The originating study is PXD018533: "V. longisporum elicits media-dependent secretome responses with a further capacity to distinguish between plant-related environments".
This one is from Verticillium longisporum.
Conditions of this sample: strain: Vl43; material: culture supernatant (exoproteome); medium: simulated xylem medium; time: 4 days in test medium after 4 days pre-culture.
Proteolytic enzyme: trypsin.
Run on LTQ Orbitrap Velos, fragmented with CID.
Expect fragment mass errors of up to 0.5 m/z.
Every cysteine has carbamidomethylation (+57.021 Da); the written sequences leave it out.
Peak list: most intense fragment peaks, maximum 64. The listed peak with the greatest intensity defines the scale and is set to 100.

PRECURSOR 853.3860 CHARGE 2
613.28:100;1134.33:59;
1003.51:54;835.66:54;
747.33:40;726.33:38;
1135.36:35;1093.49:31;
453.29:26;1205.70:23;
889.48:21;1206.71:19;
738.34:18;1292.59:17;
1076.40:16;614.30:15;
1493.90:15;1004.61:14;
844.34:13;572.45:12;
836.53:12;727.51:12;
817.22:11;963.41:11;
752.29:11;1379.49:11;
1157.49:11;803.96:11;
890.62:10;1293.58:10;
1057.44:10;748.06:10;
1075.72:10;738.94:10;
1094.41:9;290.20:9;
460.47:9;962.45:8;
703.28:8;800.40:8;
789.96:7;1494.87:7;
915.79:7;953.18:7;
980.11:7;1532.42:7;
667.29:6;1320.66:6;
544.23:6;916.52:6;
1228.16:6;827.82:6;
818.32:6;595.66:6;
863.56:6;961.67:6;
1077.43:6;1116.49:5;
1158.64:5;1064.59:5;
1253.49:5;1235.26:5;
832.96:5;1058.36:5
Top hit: VLGGSSAMNYLCYDR
Confidence in the match: almost certain
Alternatives: none found
Elemental formula: C72H112N20O24S2 | Monoisotopic mass: 1704.7600 Da | Error: -1.5 ppm | Intensity explained: 73% | Cleavages seen: 12 of 14 | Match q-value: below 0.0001 | Neutral mass: 1704.757 Da | Order not shown by the fragments: D14-R15
Marked peaks: 290.20 y_2 | 453.29 y_3 | 572.45 b_7 | 613.28 y_4 | 614.30 y_4 isotope | 703.28 b_8 | 726.33 y_5 | 727.51 y_5 isotope | 738.34 y_13-H2O++ | 747.33 y_13++ | 800.40 b_9-NH3 | 803.96 y_14++ | 817.22 b_9 | 818.32 b_9 isotope | 844.34 p-H2O++ | 889.48 y_6 | 890.62 y_6 isotope | 962.45 b_10-H2O | 963.41 b_10-NH3 | 1003.51 y_7 | 1004.61 y_7 isotope | 1075.72 b_11-H2O | 1093.49 b_11 | 1094.41 b_11 isotope | 1116.49 y_8-H2O | 1134.33 y_8 | 1135.36 y_8 isotope | 1205.70 y_9 | 1206.71 y_9 isotope | 1253.49 b_12 | 1292.59 y_10 | 1293.58 y_10 isotope | 1379.49 y_11 | 1493.90 y_13 | 1494.87 y_13 isotope